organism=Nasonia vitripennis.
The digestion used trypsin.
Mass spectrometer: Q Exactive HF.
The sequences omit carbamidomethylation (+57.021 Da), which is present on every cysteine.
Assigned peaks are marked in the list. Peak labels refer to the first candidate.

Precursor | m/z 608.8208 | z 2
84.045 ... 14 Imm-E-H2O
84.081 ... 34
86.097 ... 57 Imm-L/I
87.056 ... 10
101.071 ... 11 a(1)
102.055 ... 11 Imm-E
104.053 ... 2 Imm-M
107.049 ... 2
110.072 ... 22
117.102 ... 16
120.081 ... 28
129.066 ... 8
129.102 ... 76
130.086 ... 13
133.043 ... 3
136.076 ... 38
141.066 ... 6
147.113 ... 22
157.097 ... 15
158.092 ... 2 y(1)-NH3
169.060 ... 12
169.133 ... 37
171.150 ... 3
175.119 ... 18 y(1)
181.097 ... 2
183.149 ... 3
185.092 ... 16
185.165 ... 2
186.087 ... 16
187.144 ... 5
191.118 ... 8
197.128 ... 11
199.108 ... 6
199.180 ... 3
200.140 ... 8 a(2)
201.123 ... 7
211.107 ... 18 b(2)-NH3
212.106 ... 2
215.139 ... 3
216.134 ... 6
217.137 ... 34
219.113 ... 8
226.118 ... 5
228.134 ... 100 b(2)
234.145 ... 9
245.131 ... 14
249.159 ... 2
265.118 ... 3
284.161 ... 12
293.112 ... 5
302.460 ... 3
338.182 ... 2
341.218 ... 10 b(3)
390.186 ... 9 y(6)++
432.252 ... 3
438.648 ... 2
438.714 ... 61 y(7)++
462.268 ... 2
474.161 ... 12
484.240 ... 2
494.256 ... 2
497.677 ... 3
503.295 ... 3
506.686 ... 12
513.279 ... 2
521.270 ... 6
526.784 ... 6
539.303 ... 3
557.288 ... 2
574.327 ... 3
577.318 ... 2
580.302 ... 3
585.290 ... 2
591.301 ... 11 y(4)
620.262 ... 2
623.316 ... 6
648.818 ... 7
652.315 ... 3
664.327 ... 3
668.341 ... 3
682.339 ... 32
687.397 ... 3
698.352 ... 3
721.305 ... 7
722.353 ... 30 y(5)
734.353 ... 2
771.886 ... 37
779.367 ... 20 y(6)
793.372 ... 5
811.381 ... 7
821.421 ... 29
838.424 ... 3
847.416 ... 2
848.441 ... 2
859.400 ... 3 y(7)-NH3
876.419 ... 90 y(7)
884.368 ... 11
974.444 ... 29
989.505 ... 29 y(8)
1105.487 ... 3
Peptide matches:
1. QVLPGMMERR	fair
Precursor neutral mass: 1215.627 Da
Looks chimeric with: IMYEPTYSSK/2 at m/z 609.79, with 147.113 y(1), 234.145 y(2), 245.131 b(2), 484.240 y(4), 585.290 y(5), 682.339 y(6), 811.381 y(7), 974.444 y(8), 1105.487 y(9)